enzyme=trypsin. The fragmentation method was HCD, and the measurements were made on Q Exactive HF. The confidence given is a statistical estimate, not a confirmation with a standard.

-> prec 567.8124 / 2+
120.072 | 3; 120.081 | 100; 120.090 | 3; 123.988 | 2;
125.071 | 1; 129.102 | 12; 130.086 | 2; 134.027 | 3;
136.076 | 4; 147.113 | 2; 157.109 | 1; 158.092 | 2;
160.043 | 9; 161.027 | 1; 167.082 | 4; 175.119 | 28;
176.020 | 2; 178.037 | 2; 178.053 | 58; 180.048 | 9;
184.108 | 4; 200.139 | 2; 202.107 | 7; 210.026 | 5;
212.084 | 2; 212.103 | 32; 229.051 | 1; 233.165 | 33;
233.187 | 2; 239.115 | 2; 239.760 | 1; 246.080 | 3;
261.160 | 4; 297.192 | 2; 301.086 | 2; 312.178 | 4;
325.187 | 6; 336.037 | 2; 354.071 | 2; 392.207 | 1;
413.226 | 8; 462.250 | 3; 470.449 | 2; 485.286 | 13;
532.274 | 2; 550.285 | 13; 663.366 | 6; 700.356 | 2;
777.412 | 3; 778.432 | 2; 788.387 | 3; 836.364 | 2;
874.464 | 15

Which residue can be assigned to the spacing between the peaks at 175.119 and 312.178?
The gap amounts to 137.059; the matching residue is histidine (H) at residue mass 137.059.

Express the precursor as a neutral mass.
(m/z − 1.00728) × 2 = 1133.610 Da.

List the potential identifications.
FLPNLHTHR
ID confidence: confident

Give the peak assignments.
120.081 F immonium, 233.165 a2, 212.103 internal-PN, 175.119 y1, 874.464 y7, 550.285 y4, 413.226 y3, 325.187 internal-LPN, 663.366 y5, 184.108 internal-PN-28, 312.178 y2, 261.160 b2, 777.412 y6, 462.250 internal-PNLH, 158.092 y1-17, 532.274 y4-18, 239.115 internal-HT, 700.356 internal-PNLHTH, 157.109 y1-18

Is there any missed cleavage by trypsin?
No.

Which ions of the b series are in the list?
b2.